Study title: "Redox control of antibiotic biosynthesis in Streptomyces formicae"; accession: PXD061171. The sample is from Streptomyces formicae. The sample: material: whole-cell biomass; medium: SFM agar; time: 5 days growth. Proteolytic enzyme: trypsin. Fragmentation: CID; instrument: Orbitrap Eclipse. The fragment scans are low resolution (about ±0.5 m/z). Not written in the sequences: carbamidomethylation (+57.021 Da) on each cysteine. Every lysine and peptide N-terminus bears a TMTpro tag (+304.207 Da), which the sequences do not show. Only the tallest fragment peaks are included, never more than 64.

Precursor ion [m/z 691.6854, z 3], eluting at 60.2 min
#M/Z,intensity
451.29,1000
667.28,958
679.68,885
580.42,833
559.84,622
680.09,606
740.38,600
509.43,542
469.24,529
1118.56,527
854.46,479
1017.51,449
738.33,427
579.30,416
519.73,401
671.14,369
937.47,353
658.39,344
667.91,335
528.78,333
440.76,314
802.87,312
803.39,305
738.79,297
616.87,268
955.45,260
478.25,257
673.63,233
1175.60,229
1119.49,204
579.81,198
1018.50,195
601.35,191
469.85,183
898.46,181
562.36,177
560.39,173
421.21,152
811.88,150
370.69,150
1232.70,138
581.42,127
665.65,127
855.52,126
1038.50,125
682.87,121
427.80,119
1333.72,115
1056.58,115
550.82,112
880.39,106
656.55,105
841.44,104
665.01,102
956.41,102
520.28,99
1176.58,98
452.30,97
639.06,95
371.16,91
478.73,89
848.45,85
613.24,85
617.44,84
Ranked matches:
1. SAVEYYTGGTCEK, 0.99
Formula: C78[13C]14H143N17[15N]4O30S | Theoretical neutral mass: 2072.0382 Da | Precursor error: -1.8 ppm | Intensity explained: 65% | Bond coverage: 9 of 12 | Species: Streptomyces formicae | Specificity: one end was not made by the enzyme
Peak assignments: 451.29 -> y1; 580.42 -> y2; 740.38 -> y3; 370.69 -> y3++; 841.44 -> y4; 421.21 -> y4++; 898.46 -> y5; 955.45 -> y6; 478.25 -> y6++; 1056.58 -> y7; 528.78 -> y7++; 562.36 -> b3; 854.46 -> b5; 1017.51 -> b6; 509.43 -> b6++; 1118.56 -> b7; 559.84 -> b7++; 1175.60 -> b8; 1232.70 -> b9; 616.87 -> b9++; 1333.72 -> b10; 667.28 -> b10++; 811.88 -> b12++; 1038.50 -> y7-H2O; 601.35 -> y8-H2O++; 682.87 -> y9-H2O++; 550.82 -> b7-H2O++; 579.30 -> b8-H2O++; 658.39 -> b10-H2O++; 738.33 -> b11-H2O++; 802.87 -> b12-H2O++; 452.30 -> y1 13C; 581.42 -> y2 13C; 855.52 -> b5 13C; 956.41 -> y6 13C; 1018.50 -> b6 13C; 1119.49 -> b7 13C; 1176.58 -> b8 13C